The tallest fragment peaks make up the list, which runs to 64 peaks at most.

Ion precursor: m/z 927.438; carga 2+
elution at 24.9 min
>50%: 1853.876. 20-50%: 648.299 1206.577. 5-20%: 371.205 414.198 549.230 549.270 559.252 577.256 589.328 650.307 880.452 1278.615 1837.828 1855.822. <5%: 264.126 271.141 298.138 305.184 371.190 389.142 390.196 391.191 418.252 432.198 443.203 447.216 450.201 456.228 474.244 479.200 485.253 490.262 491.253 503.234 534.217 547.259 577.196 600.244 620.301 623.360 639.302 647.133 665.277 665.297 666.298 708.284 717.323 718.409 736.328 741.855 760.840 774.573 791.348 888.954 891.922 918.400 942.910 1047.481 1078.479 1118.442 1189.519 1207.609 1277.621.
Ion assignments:
y3 +TGK: 305.184
y5 +GQ: 490.262
y6 +V: 589.328
y8 +YQ: 880.452
y11 +PND: 1206.577
y12 +A: 1277.621
y12^2: 639.302
y17^2: 891.922
b5: 414.198
b6 +Y: 577.256
b7 +A: 648.299
b6-H2O: 559.252
a6: 549.270
a7: 620.301
parent: 1853.876
PNDYQV internal: 717.323
Putative peptide: AVDAGYAPNDYQVGQTGK [0.90]
Explained intensity: 53% | Bonds covered: 8 of 17 | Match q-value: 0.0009 | Organism: Caulobacter vibrioides | Cleavage: one end was not made by the enzyme | Residues whose order the peaks leave open: V2-G5, P8-D10, Y11-Q12, G14-Q15, T16-K18

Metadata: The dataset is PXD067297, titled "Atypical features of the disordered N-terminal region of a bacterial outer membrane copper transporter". Species: Caulobacter vibrioides NA1000. Recorded for this sample: strain: NA1000; medium: PYE. Digestion protease: trypsin. MS/MS acquired on timsTOF Pro.